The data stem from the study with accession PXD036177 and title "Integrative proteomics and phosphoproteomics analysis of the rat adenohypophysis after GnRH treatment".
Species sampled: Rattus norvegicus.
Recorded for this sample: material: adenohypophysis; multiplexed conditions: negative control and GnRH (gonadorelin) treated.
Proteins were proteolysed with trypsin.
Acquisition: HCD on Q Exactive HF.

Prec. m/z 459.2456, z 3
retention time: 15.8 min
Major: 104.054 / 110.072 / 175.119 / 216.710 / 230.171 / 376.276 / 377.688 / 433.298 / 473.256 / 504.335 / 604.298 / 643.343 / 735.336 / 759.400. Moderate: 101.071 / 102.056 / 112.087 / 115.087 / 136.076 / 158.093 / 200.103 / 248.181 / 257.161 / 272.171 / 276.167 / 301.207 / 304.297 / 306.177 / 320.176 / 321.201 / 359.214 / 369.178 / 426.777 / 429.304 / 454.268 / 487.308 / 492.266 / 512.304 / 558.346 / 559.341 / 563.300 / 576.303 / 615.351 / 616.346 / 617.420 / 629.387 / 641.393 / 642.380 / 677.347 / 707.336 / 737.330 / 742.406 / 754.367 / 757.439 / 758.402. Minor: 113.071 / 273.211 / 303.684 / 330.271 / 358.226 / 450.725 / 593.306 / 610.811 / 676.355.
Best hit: [TMT6plex]-ENMMHQK[TMT6plex], secure
Calculated mass: 1374.7154 Da
Explained intensity: 48%
Observed mass: 1374.715 Da
Labelled peaks: immonium Q = 101.07, immonium E = 102.06, immonium M = 104.05, immonium H = 110.07, tag ion = 230.17, y3^2 = 321.20, b1 = 359.21, y1 = 376.28, b2 = 473.26, y2-NH3 = 487.31, y2 = 504.34, a3 = 576.30, b3 = 604.30, y3 = 641.39, b4 = 735.34